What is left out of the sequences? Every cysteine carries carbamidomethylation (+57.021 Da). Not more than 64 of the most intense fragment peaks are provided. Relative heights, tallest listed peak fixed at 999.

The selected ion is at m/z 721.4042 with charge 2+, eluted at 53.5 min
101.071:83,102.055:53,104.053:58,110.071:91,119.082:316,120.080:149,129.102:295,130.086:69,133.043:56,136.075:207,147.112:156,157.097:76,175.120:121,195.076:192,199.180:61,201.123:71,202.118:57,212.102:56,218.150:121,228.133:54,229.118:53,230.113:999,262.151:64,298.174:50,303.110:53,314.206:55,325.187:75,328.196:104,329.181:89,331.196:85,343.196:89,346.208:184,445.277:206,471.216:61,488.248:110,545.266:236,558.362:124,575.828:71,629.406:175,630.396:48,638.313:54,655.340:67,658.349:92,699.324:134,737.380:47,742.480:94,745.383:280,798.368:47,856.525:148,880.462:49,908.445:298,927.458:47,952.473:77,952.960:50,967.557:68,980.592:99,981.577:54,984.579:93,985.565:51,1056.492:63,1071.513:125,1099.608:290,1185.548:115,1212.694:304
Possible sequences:
- TQIDQNLALVQAK | 0.99
Mods: none | Chemical formula: C62H108N18O21 | Theoretical neutral mass: 1440.7936 Da | Error: +0.1 ppm | Explained intensity: 49% | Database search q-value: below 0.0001 | Order not fixed by the main ion series: T1-Q2, L7-A8
Assignments:
101.071:83 (imm Q),102.055:53 (?),104.053:58 (?),110.071:91 (?),119.082:316 (?),120.080:149 (?),129.102:295 (y1-H2O),130.086:69 (y1-NH3),133.043:56 (?),136.075:207 (?),147.112:156 (y1),157.097:76 (?),175.120:121 (?),195.076:192 (?),199.180:61 (?),201.123:71 (y2-NH3),202.118:57 (a2),212.102:56 (b2-H2O),218.150:121 (y2),228.133:54 (int NL),229.118:53 (int ID),230.113:999 (b2),262.151:64 (?),298.174:50 (?),303.110:53 (?),314.206:55 (?),325.187:75 (b3-H2O),328.196:104 (y3-H2O),329.181:89 (y3-NH3),331.196:85 (?),343.196:89 (b3),346.208:184 (y3),445.277:206 (y4),471.216:61 (int IDQN),488.248:110 (?),545.266:236 (?),558.362:124 (y5),575.828:71 (?),629.406:175 (?),630.396:48 (?),638.313:54 (?),655.340:67 (?),658.349:92 (?),699.324:134 (?),737.380:47 (?),742.480:94 (y7),745.383:280 (?),798.368:47 (?),856.525:148 (y8),880.462:49 (?),908.445:298 (?),927.458:47 (?),952.473:77 (?),952.960:50 (?),967.557:68 (y9-NH3),980.592:99 (?),981.577:54 (?),984.579:93 (y9),985.565:51 (?),1056.492:63 (?),1071.513:125 (?),1099.608:290 (y10),1185.548:115 (?),1212.694:304 (y11)

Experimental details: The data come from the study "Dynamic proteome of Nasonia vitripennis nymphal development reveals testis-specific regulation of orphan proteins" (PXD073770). The sample derives from Nasonia vitripennis. The peptides result from digestion with trypsin. MS used: Q Exactive HF.